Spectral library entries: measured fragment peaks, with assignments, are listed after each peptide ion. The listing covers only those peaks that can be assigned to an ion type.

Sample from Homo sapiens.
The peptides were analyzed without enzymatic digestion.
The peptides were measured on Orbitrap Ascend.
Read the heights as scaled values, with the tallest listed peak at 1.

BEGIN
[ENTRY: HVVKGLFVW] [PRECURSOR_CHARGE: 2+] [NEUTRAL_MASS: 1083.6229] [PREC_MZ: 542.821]
#mz	Relative	label
110.0714	0.23	Imm-H
120.0808	1.00	Imm-F
159.0923	0.08	Imm-W
205.0974	0.20	y1
209.1401	0.17	a2
237.1352	0.25	b2
304.1666	0.07	y2
440.7742	0.11	b8++
621.3364	0.24	y5
634.4047	0.06	b6
753.4753	0.26	a7
781.4733	0.15	b7
848.5076	0.08	y7
852.5454	0.82	a8
880.5435	0.21	b8
1084.6311	0.38	p
END
Estimated probability: 0.99

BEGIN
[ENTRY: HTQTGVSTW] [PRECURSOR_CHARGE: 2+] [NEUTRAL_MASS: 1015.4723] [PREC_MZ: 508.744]
#mz	Relative	label
110.0713	0.14	Imm-H
159.0918	0.32	Imm-W
187.0869	0.04	y1-H2O
205.0973	0.85	y1
239.1140	0.17	b2
254.1193	0.08	b5-H2O++
288.1342	0.06	y2-H2O
306.1450	0.45	y2
349.1625	0.03	b3-H2O
367.1732	0.05	b3
375.1669	0.09	y3-H2O
386.2032	0.03	internal QTGV
393.1764	0.06	y3
397.6950	0.04	b8-H2O++
450.2101	0.06	b4-H2O
468.2216	0.11	b4
525.2421	0.40	b5
596.3155	0.32	a6
606.3000	0.51	b6-H2O
624.3104	1.00	b6
683.3463	0.05	a7
693.3315	0.75	b7-H2O
711.3421	0.38	b7
794.3805	0.69	b8-H2O
812.3909	0.47	b8
END
Estimated probability: 0.99

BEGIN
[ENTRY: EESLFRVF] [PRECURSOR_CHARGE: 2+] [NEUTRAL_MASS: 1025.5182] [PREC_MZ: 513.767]
#mz	Relative	label
120.0808	1.00	Imm-F
166.0865	0.42	y1
231.0979	0.19	a2
241.0824	0.18	b2-H2O
259.0932	0.07	b2
328.1139	0.09	b3-H2O
421.2557	0.30	y3
568.3250	1.00	y4
681.4111	0.19	y5
744.3696	0.11	b6-H2O
768.4435	0.73	y6
END
Estimated probability: 0.99